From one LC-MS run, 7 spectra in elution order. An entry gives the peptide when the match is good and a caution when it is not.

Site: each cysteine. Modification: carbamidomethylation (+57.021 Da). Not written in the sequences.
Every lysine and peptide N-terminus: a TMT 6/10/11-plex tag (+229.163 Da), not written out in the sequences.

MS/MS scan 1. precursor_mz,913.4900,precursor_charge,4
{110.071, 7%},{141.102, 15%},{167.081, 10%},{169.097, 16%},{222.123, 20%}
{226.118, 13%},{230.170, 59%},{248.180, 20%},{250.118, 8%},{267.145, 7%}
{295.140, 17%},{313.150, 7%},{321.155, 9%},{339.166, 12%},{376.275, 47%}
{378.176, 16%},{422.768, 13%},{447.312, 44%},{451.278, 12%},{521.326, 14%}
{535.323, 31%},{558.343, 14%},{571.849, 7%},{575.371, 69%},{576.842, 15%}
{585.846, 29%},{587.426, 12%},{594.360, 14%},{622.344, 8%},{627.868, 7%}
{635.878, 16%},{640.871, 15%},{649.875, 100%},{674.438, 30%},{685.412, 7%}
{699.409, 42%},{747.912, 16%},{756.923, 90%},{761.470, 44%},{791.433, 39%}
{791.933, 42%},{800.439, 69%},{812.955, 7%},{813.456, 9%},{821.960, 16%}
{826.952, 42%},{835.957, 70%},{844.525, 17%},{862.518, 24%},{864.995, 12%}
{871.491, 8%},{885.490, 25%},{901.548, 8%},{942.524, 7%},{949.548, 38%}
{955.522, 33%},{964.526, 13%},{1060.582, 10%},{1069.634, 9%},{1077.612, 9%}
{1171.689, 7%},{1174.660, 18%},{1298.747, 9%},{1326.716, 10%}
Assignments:
- 141.102: int(PA-CO)
- 169.097: int(PA)
- 226.118: int(PQ)
- 230.170: cleaved tag
- 295.140: int(PQS-H2O)
- 313.150: int(PQS)
- 376.275: y1
- 422.768: b3^2
- 447.312: y2
- 451.278: b4^2
- 535.323: b6^2
- 558.343: y3-NH3
- 575.371: y3
- 576.842: b7-H2O^2
- 585.846: b7^2
- 587.426: b1
- 622.344: y10-H3PO4^2
- 640.871: b8-H2O^2
- 649.875: b8^2
- 674.438: y4
- 699.409: b9^2
- 747.912: b10-H2O^2
- 756.923: b10^2
- 761.470: y5
- 791.433: b11-H2O^2
- 791.933: b11-H2O^2+i
- 800.439: b11^2
- 813.456: y14-H3PO4^2
- 826.952: b12-H2O^2
- 835.957: b12^2
- 844.525: b3
- 862.518: y6
- 885.490: b13^2
- 901.548: b4
- 949.548: y7
- 955.522: b15-H2O^2
- 964.526: b15^2
- 1060.582: y8-NH3
- 1069.634: b6
- 1077.612: y8
- 1174.660: y9
- 1298.747: b8
Call: KQEGPATQVDSAVGTLPATS[Phospho]PQSTSVQAK (prob. 90%); alternatively KQEGPATQVDSAVGTLPAT[Phospho]SPQSTSVQAK (prob. 5%)
The fragments leave the site open.
Precursor error: +3.7 ppm | Backbone bonds with an ion: 21 of 28 | Organism: Homo sapiens

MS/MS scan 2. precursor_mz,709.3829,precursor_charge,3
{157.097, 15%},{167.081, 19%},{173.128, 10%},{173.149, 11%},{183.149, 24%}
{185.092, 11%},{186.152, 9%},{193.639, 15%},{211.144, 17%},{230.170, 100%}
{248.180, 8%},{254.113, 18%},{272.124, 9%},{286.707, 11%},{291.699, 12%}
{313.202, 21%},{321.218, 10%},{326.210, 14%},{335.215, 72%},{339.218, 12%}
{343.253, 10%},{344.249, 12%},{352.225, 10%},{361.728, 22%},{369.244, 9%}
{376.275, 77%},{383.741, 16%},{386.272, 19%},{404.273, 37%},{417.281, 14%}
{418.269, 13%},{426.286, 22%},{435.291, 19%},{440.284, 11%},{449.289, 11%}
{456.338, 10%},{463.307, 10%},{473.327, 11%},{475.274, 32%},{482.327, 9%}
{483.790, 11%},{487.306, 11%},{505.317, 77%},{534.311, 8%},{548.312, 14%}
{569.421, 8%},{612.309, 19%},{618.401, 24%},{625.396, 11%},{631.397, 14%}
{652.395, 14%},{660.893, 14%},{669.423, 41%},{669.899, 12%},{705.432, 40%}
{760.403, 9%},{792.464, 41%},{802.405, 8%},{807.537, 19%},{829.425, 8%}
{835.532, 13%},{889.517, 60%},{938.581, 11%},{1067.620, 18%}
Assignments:
- 157.097: int(SP-CO)
- 167.081: int(SP-H2O)
- 183.149: int(PL-CO)
- 185.092: int(SP)
- 193.639: b1^2
- 211.144: int(PL)
- 230.170: cleaved tag
- 254.113: int(PSS-H2O)
- 272.124: int(PSS)
- 291.699: b3-H3PO4^2
- 335.215: b4-H3PO4^2
- 376.275: y1
- 383.741: b5-H3PO4^2
- 386.272: b1
- 440.284: b6-H3PO4^2
- 482.327: b2-NH3
- 487.306: y2-H2O
- 505.317: y2
- 618.401: y3
- 669.423: b4-H3PO4
- 705.432: y4
- 792.464: y5
- 802.405: b12-H2O^2
- 889.517: y6
Call: RIT[Phospho]SPLMEPSSIEK (prob. 55%); alternatively RITS[Phospho]PLMEPSSIEK (prob. 40%)
The fragments leave the site open.
Organism: Homo sapiens

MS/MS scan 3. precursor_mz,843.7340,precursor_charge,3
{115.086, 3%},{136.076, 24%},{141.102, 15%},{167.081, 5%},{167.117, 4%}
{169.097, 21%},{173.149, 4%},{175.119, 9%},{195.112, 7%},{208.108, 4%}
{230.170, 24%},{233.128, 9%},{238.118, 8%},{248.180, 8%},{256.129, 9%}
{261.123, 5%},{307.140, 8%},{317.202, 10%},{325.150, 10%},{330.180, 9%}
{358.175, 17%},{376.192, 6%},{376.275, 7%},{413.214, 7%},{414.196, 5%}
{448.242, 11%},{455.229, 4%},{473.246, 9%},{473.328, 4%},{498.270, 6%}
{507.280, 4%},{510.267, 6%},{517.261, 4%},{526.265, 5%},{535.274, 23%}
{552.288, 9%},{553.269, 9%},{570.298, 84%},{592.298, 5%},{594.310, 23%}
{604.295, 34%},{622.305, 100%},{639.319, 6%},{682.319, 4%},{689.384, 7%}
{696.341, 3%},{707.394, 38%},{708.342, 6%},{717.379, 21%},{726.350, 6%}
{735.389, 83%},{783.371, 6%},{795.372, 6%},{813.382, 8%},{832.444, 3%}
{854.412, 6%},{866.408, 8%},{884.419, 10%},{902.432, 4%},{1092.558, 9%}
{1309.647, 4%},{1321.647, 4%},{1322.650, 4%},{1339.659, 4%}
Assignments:
- 136.076: imm. Y
- 141.102: int(PA-CO)
- 167.117: int(PP-CO)
- 169.097: int(PA)
- 175.119: y1
- 195.112: int(PP)
- 230.170: cleaved tag
- 233.128: int(PY-CO)
- 238.118: int(PAS-H2O)
- 256.129: int(PAS)
- 261.123: int(PY)
- 317.202: b1
- 358.175: int(PPY)
- 376.192: y4
- 448.242: b2
- 455.229: int(PPYP)
- 473.246: y5
- 507.280: a3
- 517.261: b3-H2O
- 526.265: int(PPYPA)
- 535.274: b3
- 552.288: y6-H2O
- 553.269: y6-NH3
- 570.298: y6
- 594.310: a4
- 604.295: b4-H2O
- 622.305: b4
- 639.319: y7-H3PO4
- 707.394: a5
- 717.379: b5-H2O
- 726.350: y8-H3PO4
- 735.389: b5
- 813.382: y9-H3PO4
- 832.444: b6
- 884.419: y10-H3PO4
- 1092.558: b8
- 1339.659: y15-H3PO4
Call: SMSSIPPYPASSLASSS[Phospho]PPGSGR (prob. 90%)
Precursor error: -0.8 ppm | Backbone bonds with an ion: 11 of 22 | Organism: Homo sapiens

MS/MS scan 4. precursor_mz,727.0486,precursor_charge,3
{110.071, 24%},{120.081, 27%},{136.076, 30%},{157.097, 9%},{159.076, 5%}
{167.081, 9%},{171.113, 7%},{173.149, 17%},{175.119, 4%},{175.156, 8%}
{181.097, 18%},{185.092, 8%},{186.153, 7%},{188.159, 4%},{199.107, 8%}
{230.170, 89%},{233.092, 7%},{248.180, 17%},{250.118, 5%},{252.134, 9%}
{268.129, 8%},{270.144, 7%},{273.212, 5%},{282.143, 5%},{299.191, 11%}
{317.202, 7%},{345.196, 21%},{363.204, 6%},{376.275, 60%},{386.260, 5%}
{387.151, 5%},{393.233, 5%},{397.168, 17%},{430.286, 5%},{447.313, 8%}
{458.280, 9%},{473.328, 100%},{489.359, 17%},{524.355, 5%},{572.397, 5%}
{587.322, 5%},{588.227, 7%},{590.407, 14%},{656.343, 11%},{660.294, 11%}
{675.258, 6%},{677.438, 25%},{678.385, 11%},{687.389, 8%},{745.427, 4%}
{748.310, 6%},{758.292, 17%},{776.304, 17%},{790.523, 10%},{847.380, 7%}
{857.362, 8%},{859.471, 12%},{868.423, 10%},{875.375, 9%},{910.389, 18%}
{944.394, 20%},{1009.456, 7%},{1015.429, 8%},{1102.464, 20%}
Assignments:
- 136.076: imm. Y
- 230.170: cleaved tag
- 252.134: int(PTA-H2O)
- 270.144: int(PTA)
- 317.202: a1
- 345.196: b1
- 376.275: y1
- 489.359: y2
- 572.397: y3-H2O
- 588.227: b2
- 590.407: y3
- 675.258: b3
- 677.438: y4
- 748.310: a4
- 758.292: b4-H2O
- 776.304: b4
- 790.523: y5
- 847.380: a5
- 857.362: b5-H2O
- 875.375: b5
- 944.394: b6-H2O
- 1015.429: b7-H2O
- 1102.464: b8-H2O
Call: DY[Phospho]STVSASPTALSTLK (prob. 99%)
Precursor error: +0.6 ppm | Backbone bonds with an ion: 10 of 15 | Organism: Homo sapiens

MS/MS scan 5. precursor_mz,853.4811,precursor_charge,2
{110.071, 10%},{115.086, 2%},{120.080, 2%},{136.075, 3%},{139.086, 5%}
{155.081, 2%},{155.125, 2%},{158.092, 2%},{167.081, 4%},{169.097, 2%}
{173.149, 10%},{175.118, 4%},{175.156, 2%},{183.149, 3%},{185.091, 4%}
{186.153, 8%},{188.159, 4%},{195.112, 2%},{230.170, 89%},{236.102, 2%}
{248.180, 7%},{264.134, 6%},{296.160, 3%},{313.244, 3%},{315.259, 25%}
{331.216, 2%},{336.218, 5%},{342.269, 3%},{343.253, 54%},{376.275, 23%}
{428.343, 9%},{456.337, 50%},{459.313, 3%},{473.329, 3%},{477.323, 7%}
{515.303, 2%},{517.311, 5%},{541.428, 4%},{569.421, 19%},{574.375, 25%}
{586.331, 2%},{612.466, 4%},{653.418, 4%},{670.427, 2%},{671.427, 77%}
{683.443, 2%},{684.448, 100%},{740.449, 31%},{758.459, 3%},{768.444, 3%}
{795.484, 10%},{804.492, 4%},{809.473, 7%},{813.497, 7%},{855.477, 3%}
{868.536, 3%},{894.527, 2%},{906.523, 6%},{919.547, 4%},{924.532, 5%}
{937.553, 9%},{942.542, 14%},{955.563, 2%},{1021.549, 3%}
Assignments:
- 167.081: int(PS-H2O)
- 185.091: int(PS)
- 195.112: int(PP)
- 230.170: cleaved tag
- 296.160: int(PPT)
- 315.259: a1
- 343.253: b1
- 376.275: y1
- 428.343: a2
- 456.337: b2
- 459.313: y2-H2O
- 477.323: y2
- 541.428: a3
- 569.421: b3
- 574.375: y3
- 653.418: y4-H2O
- 671.427: y4
- 684.448: b4
- 740.449: y5-H3PO4
- 804.492: p-H3PO4^2
- 868.536: b6
- 924.532: y7-H3PO4
- 937.553: b7-H3PO4
Call: LLLDPSS[Phospho]PPTK (prob. 95%)
Precursor error: +0.4 ppm | Backbone bonds with an ion: 9 of 10 | Organism: Homo sapiens

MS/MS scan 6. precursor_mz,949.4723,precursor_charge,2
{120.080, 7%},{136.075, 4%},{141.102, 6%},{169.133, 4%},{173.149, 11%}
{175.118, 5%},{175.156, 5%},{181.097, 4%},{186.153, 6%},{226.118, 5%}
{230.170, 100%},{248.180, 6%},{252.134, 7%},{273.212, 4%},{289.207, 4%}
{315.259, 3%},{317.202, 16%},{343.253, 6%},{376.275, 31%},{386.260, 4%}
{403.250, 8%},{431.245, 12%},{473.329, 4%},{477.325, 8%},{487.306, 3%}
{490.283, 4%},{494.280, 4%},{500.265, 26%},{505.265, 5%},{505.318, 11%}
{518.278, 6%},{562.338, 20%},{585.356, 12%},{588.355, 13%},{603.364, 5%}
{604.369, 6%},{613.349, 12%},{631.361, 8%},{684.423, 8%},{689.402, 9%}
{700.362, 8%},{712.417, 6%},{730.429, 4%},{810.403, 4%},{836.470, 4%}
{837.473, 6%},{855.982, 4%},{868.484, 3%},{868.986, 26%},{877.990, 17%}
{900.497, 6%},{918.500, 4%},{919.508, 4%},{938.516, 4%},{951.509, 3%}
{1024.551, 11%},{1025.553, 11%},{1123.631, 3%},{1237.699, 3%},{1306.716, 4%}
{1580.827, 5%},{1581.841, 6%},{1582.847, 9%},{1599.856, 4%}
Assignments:
- 120.080: imm. F
- 230.170: cleaved tag
- 289.207: a1
- 317.202: b1
- 376.275: y1
- 403.250: a2
- 431.245: b2
- 487.306: y2-H2O
- 490.283: a3
- 500.265: b3-H2O
- 505.318: y2
- 518.278: b3
- 588.355: y3-CH4SO
- 603.364: a4
- 613.349: b4-H2O
- 631.361: b4
- 712.417: b5-H2O
- 730.429: b5
- 918.500: b7
- 919.508: b7+i
Call: SNSLVSTFT[Phospho]M[Oxidation]EK (prob. 55%); alternatively SNSLVS[Phospho]TFTM[Oxidation]EK (prob. 30%); alternatively SNSLVST[Phospho]FTM[Oxidation]EK (prob. 15%)
The fragments leave the site open.
Organism: Homo sapiens

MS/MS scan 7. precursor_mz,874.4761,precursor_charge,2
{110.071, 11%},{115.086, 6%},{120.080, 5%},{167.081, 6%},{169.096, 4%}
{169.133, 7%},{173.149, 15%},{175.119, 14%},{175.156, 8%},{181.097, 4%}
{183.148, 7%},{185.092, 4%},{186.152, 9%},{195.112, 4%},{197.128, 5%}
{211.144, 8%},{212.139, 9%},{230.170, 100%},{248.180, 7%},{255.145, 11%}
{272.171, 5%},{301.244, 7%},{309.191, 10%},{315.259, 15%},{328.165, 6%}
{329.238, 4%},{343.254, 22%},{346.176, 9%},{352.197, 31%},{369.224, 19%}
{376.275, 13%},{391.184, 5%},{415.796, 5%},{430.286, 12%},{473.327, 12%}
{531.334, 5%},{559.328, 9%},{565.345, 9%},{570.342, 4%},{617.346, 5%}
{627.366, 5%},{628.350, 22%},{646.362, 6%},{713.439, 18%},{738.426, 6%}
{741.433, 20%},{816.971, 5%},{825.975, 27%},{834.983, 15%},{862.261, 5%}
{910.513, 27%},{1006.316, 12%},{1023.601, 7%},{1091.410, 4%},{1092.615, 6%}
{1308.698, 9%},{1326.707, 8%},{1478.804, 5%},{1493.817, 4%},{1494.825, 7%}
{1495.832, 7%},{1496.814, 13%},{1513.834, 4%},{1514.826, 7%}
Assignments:
- 120.080: imm. F
- 175.119: y1
- 230.170: cleaved tag
- 255.145: y2-NH3
- 272.171: y2
- 315.259: a1
- 328.165: int(PFT-H2O)
- 343.254: b1
- 346.176: int(PFT)
- 352.197: y3-NH3
- 369.224: y3
- 430.286: b2
- 565.345: y5
- 627.366: b4-H3PO4
- 910.513: y8
- 1023.601: y9
- 1092.615: y10-H3PO4
Call: LSQS[Phospho]IPFTPVPPR (prob. 90%)
Precursor error: +5.9 ppm | Backbone bonds with an ion: 8 of 12 | Organism: Homo sapiens

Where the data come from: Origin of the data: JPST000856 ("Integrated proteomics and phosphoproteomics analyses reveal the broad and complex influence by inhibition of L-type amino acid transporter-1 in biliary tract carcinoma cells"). This one is from Homo sapiens. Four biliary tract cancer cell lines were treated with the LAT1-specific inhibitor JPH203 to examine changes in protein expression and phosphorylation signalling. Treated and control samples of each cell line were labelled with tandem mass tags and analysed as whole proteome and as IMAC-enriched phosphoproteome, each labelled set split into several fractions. Experimental condition: strain: HuCCT1; material: biliary tract cancer cells; extract: IMAC phosphopeptide enrichment. The digestion used trypsin. Instrument: Q Exactive.